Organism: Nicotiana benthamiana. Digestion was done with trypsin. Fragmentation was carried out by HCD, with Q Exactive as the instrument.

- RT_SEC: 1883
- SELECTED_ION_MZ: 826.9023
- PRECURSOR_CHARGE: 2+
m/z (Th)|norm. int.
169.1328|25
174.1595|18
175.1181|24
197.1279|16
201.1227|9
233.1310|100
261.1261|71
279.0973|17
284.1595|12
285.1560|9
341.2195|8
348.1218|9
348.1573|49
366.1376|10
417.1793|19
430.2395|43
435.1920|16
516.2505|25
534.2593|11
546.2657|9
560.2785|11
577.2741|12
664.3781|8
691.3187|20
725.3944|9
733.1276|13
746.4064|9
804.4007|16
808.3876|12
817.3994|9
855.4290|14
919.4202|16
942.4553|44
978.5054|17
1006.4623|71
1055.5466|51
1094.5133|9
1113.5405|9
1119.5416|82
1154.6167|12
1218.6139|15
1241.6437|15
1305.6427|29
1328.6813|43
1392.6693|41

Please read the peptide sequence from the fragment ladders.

The 2+ precursor at m/z 826.9023 corresponds to a neutral mass of 1651.790 Da.

For the y series, read from the C-terminus and start from water plus a proton (19.018):
y1 175.1181: +156.1003 = R
y? 430.2395: +255.1214 = a gap, left open
y? 577.2741: +147.0346 = M(+15.99)
y? 691.3187: +114.0446 = N
y? 804.4007: +113.0820 = L/I
y? 919.4202: +115.0195 = D
y? 1006.4623: +87.0421 = S
y? 1119.5416: +113.0793 = L/I
y? 1218.6139: +99.0723 = V
y? 1305.6427: +87.0288 = S
y? 1392.6693: +87.0266 = S
Last y ion to whole peptide (MH+): 260.13 = a gap (could be L/I + M(+15.99), or P + Y, in either order)

b ions, from the N-terminus, starting at a proton (1.007):
b2 261.1261: +260.1188 = a gap (could be L/I + M(+15.99), or P + Y, in either order)
b3 348.1573: +87.0312 = S
b4 435.1920: +87.0347 = S
b5 534.2593: +99.0673 = V

So far the sequence reads {260.1188}SSVLSDLNM(+15.99){255.1214}R, with masses in place of the unread parts. L stands for leucine or isoleucine, which have the same mass.

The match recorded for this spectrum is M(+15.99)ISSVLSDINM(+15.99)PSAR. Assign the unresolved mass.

- M(+15.99)I: calculated 260.119, observed 260.1188
- PSA: calculated 255.122, observed 255.1214
Total: 1651.791 Da calculated, 1651.790 Da from the precursor.

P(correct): 0.99
Ion assignments: 175.1181 y1; 430.2395 y4; 577.2741 y5; 691.3187 y6; 804.4007 y7; 919.4202 y8; 1006.4623 y9; 1119.5416 y10; 560.2785 y10(2+); 1218.6139 y11; 1305.6427 y12; 1392.6693 y13; 261.1261 b2; 348.1573 b3; 435.1920 b4; 534.2593 b5; 855.4290 y8-CH4SO; 942.4553 y9-CH4SO; 1055.5466 y10-CH4SO; 1154.6167 y11-CH4SO; 1241.6437 y12-CH4SO; 1328.6813 y13-CH4SO; 197.1279 b2-CH4SO; 284.1595 b3-CH4SO; 417.1793 b4-H2O; 516.2505 b5-H2O; 233.1310 a2; 201.1227 int IS